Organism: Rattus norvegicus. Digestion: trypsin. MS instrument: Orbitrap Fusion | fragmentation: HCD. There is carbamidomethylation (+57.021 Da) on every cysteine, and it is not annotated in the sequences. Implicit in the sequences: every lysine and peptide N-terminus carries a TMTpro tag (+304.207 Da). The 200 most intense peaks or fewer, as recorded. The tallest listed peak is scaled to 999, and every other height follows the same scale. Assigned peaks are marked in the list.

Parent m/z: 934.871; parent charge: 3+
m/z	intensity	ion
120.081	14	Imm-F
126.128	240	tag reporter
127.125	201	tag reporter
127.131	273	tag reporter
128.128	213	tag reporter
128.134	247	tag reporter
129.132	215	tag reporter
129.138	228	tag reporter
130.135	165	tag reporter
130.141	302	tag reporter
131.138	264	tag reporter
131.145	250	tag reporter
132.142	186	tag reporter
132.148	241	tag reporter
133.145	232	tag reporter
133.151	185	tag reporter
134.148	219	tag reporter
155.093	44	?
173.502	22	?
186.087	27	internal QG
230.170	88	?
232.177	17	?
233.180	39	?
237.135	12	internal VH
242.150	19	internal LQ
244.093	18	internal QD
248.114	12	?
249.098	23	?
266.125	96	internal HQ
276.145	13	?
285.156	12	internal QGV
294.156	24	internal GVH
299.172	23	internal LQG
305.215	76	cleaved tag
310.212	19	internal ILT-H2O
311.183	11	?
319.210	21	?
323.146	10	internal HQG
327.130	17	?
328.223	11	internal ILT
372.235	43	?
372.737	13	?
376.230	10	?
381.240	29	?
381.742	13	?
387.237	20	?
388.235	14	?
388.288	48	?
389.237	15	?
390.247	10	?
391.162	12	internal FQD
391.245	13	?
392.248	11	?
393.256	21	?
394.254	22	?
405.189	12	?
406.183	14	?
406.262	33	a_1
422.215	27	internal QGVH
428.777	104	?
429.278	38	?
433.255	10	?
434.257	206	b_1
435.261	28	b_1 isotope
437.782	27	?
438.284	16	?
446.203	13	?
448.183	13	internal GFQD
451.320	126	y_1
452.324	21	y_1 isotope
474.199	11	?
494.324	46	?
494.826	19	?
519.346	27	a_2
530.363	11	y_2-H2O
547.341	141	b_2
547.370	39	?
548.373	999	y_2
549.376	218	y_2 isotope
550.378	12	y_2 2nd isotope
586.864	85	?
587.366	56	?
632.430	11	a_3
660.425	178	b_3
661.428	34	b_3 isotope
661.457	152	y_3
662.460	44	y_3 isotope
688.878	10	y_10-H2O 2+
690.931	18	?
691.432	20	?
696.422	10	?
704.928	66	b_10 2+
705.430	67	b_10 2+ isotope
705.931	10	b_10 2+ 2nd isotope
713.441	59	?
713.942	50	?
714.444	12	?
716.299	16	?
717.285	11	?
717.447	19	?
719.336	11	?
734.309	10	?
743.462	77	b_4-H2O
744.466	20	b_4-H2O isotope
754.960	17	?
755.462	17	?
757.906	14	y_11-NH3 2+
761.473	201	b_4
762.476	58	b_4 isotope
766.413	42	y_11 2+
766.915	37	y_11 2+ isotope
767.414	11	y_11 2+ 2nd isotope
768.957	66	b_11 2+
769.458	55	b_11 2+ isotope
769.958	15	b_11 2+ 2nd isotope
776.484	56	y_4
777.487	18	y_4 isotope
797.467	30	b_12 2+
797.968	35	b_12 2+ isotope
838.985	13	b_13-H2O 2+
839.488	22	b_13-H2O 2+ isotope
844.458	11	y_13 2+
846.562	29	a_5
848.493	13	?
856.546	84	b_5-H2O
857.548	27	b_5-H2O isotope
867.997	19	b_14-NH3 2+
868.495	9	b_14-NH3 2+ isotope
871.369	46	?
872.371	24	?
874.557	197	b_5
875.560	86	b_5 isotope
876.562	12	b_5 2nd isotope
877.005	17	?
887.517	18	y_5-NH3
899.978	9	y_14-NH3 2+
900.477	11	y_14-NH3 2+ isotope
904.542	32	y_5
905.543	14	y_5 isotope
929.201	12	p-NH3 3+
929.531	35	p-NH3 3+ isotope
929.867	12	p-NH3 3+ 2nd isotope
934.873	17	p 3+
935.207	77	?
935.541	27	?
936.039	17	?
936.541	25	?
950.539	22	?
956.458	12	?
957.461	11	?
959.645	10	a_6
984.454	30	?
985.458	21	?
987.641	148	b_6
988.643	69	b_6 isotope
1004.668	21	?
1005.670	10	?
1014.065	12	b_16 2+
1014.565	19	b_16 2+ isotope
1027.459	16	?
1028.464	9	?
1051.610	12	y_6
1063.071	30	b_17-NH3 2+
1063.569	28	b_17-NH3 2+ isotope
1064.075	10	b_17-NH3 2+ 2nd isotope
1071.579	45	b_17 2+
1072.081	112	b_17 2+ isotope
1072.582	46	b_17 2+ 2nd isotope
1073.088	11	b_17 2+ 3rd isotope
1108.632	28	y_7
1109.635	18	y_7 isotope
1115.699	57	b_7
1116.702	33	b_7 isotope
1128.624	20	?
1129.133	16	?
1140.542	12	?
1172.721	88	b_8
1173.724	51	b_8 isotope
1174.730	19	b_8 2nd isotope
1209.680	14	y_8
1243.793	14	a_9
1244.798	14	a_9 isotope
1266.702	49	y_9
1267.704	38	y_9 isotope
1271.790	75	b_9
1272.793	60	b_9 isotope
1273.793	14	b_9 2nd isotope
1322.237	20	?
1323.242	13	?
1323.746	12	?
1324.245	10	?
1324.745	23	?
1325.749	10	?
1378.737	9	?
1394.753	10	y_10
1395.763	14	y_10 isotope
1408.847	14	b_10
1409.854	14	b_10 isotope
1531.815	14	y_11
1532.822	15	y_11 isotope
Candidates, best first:
#1 EILTLLQGVHQGTGFQDIPK (0.99)
PTMs: only the fixed ones | Calculated monoisotopic mass: 2801.5937 Da | Explained intensity: 83% | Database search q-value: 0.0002 | Precursor neutral mass: 2801.591 Da | Residues whose order the peaks leave open: none